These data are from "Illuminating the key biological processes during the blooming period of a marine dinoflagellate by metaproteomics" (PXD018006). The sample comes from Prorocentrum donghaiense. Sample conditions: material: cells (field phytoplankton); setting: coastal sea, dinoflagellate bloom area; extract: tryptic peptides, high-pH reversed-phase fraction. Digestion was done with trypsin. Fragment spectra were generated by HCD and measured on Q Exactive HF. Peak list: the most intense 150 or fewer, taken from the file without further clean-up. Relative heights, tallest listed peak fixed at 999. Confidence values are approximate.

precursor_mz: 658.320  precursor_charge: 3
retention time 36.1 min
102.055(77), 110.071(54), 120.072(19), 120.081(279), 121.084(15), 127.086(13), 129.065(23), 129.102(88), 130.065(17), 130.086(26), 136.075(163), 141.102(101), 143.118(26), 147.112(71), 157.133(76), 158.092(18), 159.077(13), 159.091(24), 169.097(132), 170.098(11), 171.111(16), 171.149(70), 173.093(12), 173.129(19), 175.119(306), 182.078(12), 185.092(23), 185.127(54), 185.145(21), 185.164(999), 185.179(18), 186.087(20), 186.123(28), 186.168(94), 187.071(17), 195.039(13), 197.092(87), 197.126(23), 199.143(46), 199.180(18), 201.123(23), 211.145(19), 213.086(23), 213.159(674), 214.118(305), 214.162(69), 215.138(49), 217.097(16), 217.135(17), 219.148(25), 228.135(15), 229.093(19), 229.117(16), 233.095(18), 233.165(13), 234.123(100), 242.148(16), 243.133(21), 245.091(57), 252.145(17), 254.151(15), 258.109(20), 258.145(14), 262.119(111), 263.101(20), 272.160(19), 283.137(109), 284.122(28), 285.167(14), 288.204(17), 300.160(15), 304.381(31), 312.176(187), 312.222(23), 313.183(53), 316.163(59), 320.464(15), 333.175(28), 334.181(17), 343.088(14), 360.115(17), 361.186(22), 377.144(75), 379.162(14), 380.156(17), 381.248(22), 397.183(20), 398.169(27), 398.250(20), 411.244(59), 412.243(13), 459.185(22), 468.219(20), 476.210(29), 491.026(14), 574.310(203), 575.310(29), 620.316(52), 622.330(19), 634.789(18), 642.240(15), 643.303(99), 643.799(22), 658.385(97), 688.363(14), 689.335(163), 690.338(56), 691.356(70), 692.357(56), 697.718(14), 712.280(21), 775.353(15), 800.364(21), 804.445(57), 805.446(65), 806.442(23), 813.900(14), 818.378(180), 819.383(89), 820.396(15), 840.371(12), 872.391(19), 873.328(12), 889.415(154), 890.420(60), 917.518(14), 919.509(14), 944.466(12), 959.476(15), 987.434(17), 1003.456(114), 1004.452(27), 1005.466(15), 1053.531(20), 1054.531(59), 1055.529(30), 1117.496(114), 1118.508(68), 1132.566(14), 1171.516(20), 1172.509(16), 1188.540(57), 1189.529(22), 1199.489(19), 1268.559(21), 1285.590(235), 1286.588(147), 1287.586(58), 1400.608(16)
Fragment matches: a2 (185.164) | b2 (213.159) | y1 (175.119) | internal VN (214.118) | imm(F) (120.081) | y11 (1285.590) | y4 (574.310) | y2 (312.176) | y6 (818.378) | y5 (689.335) | imm(Y) (136.075) | y7 (889.415) | y11 13C (1286.588) | internal PA (169.097) | y9 (1117.496) | y8 (1003.456) | internal NF (262.119) | internal PAN (283.137) | internal PA-CO (141.102) | internal NF-CO (234.123) | y11^2+ (643.303) | y6 13C (819.383) | imm(E) (102.055) | internal NFD (377.144) | internal VV-CO (171.149) | b2 13C (214.162) | y9 13C (1118.508) | y7 13C (890.420) | y3 (411.244) | y11 13C2 (1287.586) | y10 (1188.540) | y5 13C (690.338) | imm(H) (110.071) | internal VV (199.143) | y4 13C (575.310) | internal VNFD (476.210) | internal VN-CO (186.123) | internal DPA (284.122) | y8 13C (1004.452) | internal DPAN (398.169) | internal DP (213.086) | internal DP-CO (185.092) | b3 (312.222) | internal VNF (361.186) | y11^2+ 13C (643.799) | y6-H2O (800.364) | y11-NH3 (1268.559) | internal PANN (397.183) | internal PANNA (468.219) | internal FD (263.101) | internal AN (186.087) | y10-NH3 (1171.516) | internal NN (229.093) | y7-NH3 (872.391) | y1-NH3 (158.092) | y11-NH3^2+ (634.789) | y12 (1400.608) | imm(F) 13C (121.084) | b6 (688.363) | internal PA 13C (170.098)
Candidate: LVVNFDPANNAEDYVHR (confident, 99%)
Modifications: none
Molecular formula: C87H129N25O28
Intensity explained: 72%
Protein: RNA helicase (PCOR1329_LOCUS23537, A0ABN9RTA6)
Location: 429-445